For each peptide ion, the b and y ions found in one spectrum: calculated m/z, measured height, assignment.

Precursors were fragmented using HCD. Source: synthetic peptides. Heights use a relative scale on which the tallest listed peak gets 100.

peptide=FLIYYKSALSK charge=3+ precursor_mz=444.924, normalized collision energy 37
  505.298|100 y5+
  234.145|81 y2+
  633.393|68 y6+
  796.456|64 y7+
  261.160|61 b2+
  147.113|39 y1+
  959.520|35 y8+
  347.229|31 y3+
  418.266|28 y4+
  480.263|28 y8++
  398.732|16 y7++
  374.244|5 b3+
  317.200|4 y6++
  536.805|4 y9++
  537.307|3 b4+
  1072.604|2 y9+

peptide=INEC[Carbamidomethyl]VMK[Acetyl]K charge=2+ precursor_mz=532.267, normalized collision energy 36
  317.218|100 y2+
  448.259|87 y3+
  707.358|43 y5+
  547.327|42 y4+
  950.443|41 y7+
  228.134|39 b2+
  836.400|36 y6+
  147.113|22 y1+
  357.177|19 b3+
  354.183|2 y5++

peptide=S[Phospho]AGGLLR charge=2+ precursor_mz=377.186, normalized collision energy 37
  515.330|100 y5+
  458.309|77 y4+
  175.119|64 y1+
  586.367|23 y6+
  288.203|20 y2+
  401.287|11 y3+
  239.043|2 b2+

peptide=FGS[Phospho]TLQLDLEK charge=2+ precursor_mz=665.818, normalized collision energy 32
  745.409|100 y6+
  617.350|72 y5+
  147.113|48 y1+
  858.493|37 y7+
  205.097|30 b2+
  389.239|30 y3+
  504.266|29 y4+
  276.155|16 y2+
  959.541|16 y8+
  372.096|10 b3+

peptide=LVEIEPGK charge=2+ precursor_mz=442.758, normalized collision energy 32
  301.187|100 y3+
  672.356|35 y6+
  213.160|19 b2+
  771.425|12 y7+
  147.113|10 y1+
  204.134|9 y2+
  543.314|8 y5+
  430.230|7 y4+
  342.202|4 b3+

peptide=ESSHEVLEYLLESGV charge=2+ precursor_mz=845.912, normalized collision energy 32
  1074.474|100 b9+
  911.411|73 b8+
  1187.558|60 b10+
  669.284|42 b6+
  262.140|35 y3+
  782.368|33 b7+
  537.741|32 b9++
  570.215|29 b5+
  175.108|27 y2+
  118.086|17 y1+
  594.283|15 b10++
  391.182|13 y4+
  1300.642|10 b11+
  217.082|7 b2+
  441.173|7 b4+
  456.209|7 b8++
  504.266|6 y5+
  650.825|3 b11++
  1429.685|3 b12+
  617.350|2 y6+

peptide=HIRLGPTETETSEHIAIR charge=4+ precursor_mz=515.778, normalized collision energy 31
  472.324|100 y4+
  359.240|78 y3+
  305.195|50 y5++
  641.681|50 y17+++
  175.119|44 y1+
  530.262|44 b14+++
  567.799|39 b10++
  726.360|39 b13++
  463.756|33 y8++
  251.150|28 b2+
  503.277|28 b9++
  609.383|28 y5+
  661.839|28 b12++
  452.754|22 b8++
  603.987|22 y16+++
  618.323|22 b11++
  388.232|17 b7++
  528.278|17 y9++
  577.357|17 b5+
  578.801|17 y10++
  288.203|11 y2+
  591.636|11 b16+++
  738.426|11 y6+
  825.458|11 y7+
  204.129|6 b3++
  413.233|6 y7++
  567.957|6 b15+++
  794.889|6 b14++
  926.505|6 y8+

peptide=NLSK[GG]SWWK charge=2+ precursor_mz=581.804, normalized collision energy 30
  935.473|100 y6+
  228.134|22 b2+
  606.303|21 y4+
  524.782|18 y7++
  848.441|18 y5+
  147.113|15 y1+
  333.192|13 y2+
  519.271|8 y3+
  468.240|7 y6++
  1048.557|4 y7+
  315.166|3 b3+
  830.416|2 b6+
  1016.495|2 b7+
  424.724|1 y5++

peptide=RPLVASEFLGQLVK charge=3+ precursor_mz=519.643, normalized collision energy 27
  544.345|100 y5+
  753.425|76 b7+
  657.429|50 y6+
  900.494|50 b8+
  804.498|34 y7+
  537.351|25 b5+
  466.314|16 b4+
  624.383|14 b6+
  147.113|11 y1+
  450.751|9 b8++
  246.181|8 y2+
  329.218|8 y6++
  402.753|8 y7++
  377.216|7 b7++
  507.293|6 b9++
  933.540|6 y8+
  367.245|5 b3+
  599.833|5 b11++
  1020.572|5 y9+
  359.265|4 y3+
  487.324|4 y4+
  656.375|4 b12++
  312.695|3 b6++
  1198.658|3 b11+
  269.179|2 b5++
  535.803|2 b10++
  254.161|1 b2+
  1013.578|1 b9+
  1070.599|1 b10+
  1091.609|1 y10+

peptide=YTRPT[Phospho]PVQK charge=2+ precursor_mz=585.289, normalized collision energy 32
  471.293|100 y4+
  421.219|81 b3+
  147.113|65 y1+
  895.407|64 b7+
  275.171|49 y2+
  1023.466|28 b8+
  699.286|20 b5+
  749.359|18 y6+
  265.118|10 b2+

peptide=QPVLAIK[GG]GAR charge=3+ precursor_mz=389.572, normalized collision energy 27
  303.178|100 y3+
  545.315|62 y4+
  329.703|32 y5++
  273.161|29 y4++
  365.222|19 y6++
  658.399|16 y5+
  729.437|16 y6+
  175.119|11 y1+
  421.764|9 y7++
  509.308|7 b5+
  246.156|5 y2+
  842.521|3 y7+
  438.271|2 b4+
  325.187|1 b3+
  471.298|1 y8++

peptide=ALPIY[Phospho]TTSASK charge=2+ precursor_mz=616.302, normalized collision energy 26
  524.242|100 y9++
  1047.476|7 y9+
  837.339|3 y7+
  185.128|2 b2+
  950.423|1 y8+

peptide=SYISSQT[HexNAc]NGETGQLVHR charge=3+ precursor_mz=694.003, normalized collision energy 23
  251.103|100 b2+
  858.911|71 y14++
  915.453|44 y15++
  364.187|34 b3+
  815.395|23 y13++
  312.178|22 y2+
  175.119|15 y1+
  451.219|13 b4+
  411.246|12 y3+
  810.458|12 y7+
  666.309|8 b6+
  709.410|8 y6+
  1110.565|7 y10+
  771.879|6 y12++
  996.522|5 y9+
  524.330|3 y4+
  555.786|3 y10++

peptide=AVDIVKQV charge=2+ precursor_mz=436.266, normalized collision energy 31
  118.086|100 y1+
  171.113|70 b2+
  374.240|70 y3+
  286.140|53 b3+
  701.419|41 y6+
  473.308|35 y4+
  246.145|30 y2+
  754.446|21 b7+
  399.224|11 b4+
  586.392|11 y5+
  377.727|5 b7++